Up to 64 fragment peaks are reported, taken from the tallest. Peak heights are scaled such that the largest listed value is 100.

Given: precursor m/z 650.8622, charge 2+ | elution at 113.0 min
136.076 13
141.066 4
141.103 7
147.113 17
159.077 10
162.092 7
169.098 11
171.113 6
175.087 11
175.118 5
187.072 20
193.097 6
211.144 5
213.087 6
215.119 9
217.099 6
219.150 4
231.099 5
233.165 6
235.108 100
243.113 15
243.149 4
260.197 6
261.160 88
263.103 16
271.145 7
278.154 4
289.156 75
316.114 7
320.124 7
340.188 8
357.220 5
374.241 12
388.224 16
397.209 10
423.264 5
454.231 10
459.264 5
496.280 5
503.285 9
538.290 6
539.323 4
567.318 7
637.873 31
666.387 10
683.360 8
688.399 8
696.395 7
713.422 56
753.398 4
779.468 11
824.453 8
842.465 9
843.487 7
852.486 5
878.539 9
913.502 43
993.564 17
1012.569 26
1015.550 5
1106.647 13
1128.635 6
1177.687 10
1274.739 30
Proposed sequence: (+42.01)-VFVAEPLENLK
Match confidence: highly likely
Elemental formula: C61H97N13O18
Calculated mass: 1299.7075 Da
Explained intensity: 47%
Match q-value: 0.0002
Species: Bombyx mori
Measured neutral mass: 1299.710 Da
What each peak is: 147.11 y1 | 260.20 y2 | 374.24 y3 | 503.29 y4 | 713.42 y6 | 842.47 y7 | 913.50 y8 | 1012.57 y9 | 289.16 b2 | 388.22 b3 | 459.26 b4 | 696.40 y6-NH3 | 824.45 y7-H2O | 271.15 b2-H2O | 261.16 a2 | 171.11 int. VA | 211.14 int. PL | 340.19 int. EPL | 397.21 int. VAEP | 454.23 int. PLEN | 567.32 int. PLENL

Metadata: Species: Bombyx mori. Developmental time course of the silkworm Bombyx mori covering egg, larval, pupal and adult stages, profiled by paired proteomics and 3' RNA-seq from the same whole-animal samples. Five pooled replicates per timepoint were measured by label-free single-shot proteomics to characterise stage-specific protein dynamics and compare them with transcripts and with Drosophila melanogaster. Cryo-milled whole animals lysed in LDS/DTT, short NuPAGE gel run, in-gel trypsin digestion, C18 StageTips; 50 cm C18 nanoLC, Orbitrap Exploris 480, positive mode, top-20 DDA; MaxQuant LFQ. Conditions of this sample: material: whole animal; time: pupa, day 3 post-pupation; stage: pupa. Protease for the digest: trypsin. Mass spectrometer Orbitrap Exploris 480, fragmentation HCD.